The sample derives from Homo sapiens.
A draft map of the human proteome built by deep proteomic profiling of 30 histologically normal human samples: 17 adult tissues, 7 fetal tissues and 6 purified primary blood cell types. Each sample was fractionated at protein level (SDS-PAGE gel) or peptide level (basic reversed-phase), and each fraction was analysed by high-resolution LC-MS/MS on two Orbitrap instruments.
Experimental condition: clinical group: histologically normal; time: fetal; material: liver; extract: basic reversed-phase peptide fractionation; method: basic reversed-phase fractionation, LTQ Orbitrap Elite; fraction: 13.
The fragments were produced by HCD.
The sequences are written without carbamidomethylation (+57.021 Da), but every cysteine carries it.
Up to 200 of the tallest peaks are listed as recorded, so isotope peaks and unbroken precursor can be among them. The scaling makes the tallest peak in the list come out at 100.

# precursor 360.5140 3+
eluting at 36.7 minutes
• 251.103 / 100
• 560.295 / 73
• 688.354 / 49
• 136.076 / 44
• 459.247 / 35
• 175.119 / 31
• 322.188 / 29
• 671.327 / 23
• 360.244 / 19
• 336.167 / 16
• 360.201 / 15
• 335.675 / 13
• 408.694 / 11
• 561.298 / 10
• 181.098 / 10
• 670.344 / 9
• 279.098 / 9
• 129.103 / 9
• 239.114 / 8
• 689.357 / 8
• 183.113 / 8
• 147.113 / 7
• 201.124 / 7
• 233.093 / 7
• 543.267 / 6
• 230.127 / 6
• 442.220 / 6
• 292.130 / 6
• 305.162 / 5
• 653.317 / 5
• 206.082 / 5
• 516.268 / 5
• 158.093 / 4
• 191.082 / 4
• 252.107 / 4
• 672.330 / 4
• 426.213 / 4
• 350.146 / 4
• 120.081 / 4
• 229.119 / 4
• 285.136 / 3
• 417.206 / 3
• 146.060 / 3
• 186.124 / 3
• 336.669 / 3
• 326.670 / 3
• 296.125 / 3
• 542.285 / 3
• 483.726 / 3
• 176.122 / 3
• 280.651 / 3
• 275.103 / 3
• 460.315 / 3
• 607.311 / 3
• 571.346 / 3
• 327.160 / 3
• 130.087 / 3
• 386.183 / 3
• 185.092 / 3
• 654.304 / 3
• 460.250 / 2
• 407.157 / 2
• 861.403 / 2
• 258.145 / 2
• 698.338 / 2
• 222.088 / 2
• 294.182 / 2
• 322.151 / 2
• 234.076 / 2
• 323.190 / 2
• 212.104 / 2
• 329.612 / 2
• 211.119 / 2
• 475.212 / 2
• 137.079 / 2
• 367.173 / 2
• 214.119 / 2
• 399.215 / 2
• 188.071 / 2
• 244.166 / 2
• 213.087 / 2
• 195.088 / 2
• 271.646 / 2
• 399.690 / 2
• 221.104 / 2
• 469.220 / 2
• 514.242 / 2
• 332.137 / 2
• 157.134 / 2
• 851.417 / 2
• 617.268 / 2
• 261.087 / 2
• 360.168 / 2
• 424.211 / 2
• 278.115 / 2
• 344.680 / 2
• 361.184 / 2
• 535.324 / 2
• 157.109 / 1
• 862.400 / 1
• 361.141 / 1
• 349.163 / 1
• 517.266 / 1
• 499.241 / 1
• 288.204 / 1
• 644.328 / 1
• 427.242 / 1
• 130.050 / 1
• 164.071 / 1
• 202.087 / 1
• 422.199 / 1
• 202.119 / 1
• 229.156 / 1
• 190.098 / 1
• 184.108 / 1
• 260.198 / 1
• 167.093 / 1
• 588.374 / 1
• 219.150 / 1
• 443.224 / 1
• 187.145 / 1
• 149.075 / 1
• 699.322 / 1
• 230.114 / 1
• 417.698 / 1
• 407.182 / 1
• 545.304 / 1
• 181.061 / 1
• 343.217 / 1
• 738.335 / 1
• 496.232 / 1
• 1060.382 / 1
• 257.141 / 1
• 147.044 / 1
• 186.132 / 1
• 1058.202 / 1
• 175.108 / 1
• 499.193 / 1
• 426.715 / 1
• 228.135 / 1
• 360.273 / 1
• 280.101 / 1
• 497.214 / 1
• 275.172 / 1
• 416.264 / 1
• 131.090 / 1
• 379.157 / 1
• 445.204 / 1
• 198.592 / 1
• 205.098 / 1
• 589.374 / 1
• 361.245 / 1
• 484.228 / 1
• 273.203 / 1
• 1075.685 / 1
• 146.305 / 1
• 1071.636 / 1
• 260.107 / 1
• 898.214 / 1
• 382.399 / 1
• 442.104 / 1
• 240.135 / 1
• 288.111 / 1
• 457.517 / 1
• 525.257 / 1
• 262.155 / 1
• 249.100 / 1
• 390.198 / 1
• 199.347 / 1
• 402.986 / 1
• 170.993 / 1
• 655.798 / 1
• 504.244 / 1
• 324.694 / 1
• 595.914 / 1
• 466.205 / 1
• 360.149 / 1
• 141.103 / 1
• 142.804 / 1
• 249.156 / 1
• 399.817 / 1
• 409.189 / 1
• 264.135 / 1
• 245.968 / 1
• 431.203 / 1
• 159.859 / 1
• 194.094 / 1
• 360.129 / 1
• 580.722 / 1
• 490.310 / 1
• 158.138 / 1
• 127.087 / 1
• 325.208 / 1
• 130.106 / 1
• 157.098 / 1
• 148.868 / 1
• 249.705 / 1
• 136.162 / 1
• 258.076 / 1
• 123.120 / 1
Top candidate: IDYQTHFR
Probability correct: 99%
Next best: none
Formula: C49H70N14O14
Precursor mass error: +0.5 ppm
Bond coverage: 7 of 7
Organism: Homo sapiens
Annotation: 120.081 -> Imm-F | 136.076 -> Imm-Y | 137.079 -> Imm-Y isotope | 157.109 -> y_1-H2O+ | 158.093 -> y_1-NH3+ | 175.119 -> y_1+ | 176.122 -> y_1+ isotope | 201.124 -> a_2+ | 202.119 -> int. QT-CO | 211.119 -> int. TH-CO | 212.104 -> int. QT-H2O | 221.104 -> int. TH-H2O | 229.119 -> b_2+ | 230.114 -> int. QT | 230.127 -> y_3++ | 239.114 -> int. TH | 251.103 -> int. DY-CO | 252.107 -> int. DY-CO isotope | 257.141 -> int. HF-CO | 264.135 -> int. YQ-CO | 271.646 -> y_4-H2O++ | 279.098 -> int. DY | 280.101 -> int. DY isotope | 280.651 -> y_4++ | 285.136 -> int. HF | 292.130 -> int. YQ | 305.162 -> y_2-NH3+ | 322.188 -> y_2+ | 323.190 -> y_2+ isotope | 335.675 -> y_5-H2O++ | 336.167 -> y_5-NH3++ | 336.669 -> y_5-NH3++ isotope | 344.680 -> y_5++ | 349.163 -> int. QTH-H2O | 367.173 -> int. QTH | 386.183 -> int. THF | 407.157 -> int. DYQ | 417.206 -> y_6-H2O++ | 417.698 -> y_6-NH3++ | 426.213 -> y_6++ | 426.715 -> y_6++ isotope | 442.220 -> y_3-NH3+ | 443.224 -> y_3-NH3+ isotope | 459.247 -> y_3+ | 460.250 -> y_3+ isotope | 475.212 -> y_7-NH3++ | 483.726 -> y_7++ | 484.228 -> y_7++ isotope | 514.242 -> int. QTHF | 542.285 -> y_4-H2O+ | 543.267 -> y_4-NH3+ | 560.295 -> y_4+ | 561.298 -> y_4+ isotope | 670.344 -> y_5-H2O+ | 671.327 -> y_5-NH3+ | 672.330 -> y_5-NH3+ isotope | 688.354 -> y_5+ | 689.357 -> y_5+ isotope | 851.417 -> y_6+